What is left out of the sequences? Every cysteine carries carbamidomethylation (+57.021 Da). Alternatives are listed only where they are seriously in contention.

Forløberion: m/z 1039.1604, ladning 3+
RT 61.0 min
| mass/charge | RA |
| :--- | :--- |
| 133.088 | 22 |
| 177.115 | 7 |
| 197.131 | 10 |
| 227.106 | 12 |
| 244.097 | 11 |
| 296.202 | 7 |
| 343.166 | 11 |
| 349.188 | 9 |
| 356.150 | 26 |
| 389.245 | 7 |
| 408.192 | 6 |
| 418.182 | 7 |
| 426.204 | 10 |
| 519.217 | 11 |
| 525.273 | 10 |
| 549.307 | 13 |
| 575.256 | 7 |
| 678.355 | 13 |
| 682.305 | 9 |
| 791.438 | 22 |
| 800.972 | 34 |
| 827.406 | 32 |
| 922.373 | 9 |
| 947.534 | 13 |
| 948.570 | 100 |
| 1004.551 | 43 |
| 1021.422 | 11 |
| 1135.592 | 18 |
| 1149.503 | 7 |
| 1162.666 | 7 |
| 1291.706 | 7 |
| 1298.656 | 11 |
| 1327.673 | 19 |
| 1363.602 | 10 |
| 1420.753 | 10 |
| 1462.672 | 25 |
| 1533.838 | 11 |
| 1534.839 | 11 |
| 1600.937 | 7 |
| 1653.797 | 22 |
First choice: KCEPYEDVQVDVPEEYMGGVIESLSSR - 0.99
PTMs: only the fixed ones
Elemental formula: C133H207N33O49S2
Bonds covered: 13 of 26
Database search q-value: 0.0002
Neutral mass: 3114.459 Da
Order not fixed by the main ion series: K1-E3, P4-D7, V8-Q9, V10-D11, P13-E15, G19-V20, S23-L24, S25-R27
Marked peaks:
m/z 197.131: int VP
m/z 227.106: int EP
m/z 343.166: int DVQ
m/z 349.188: y(3)
m/z 356.150: int PEE
m/z 418.182: b(3)
m/z 519.217: int EPYE
m/z 549.307: y(5)
m/z 575.256: b(9)++
m/z 678.355: y(6)
m/z 682.305: b(11)++
m/z 791.438: y(7)
m/z 827.406: y(15)++
m/z 922.373: b(7)
m/z 947.534: y(9)
m/z 1004.551: y(10)
m/z 1135.592: y(11)
m/z 1149.503: b(9)
m/z 1298.656: y(12)
m/z 1363.602: b(11)
m/z 1462.672: b(12)
m/z 1653.797: y(15)
Probable second peptide in the scan: ENLSVLEEANAYQLLIEK (2+), giving b(2) 244.097, y(3) 389.245, y(10) 1162.666, y(11) 1291.706, y(12) 1420.753, y(13) 1533.838

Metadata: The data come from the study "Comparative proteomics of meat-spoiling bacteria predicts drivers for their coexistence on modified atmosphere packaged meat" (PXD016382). The sample: material: bacterial cells; medium: meat simulation medium; time: exponential growth phase. Protease used: trypsin. The instrument was Q Exactive HF-X, and the fragmentation method was HCD.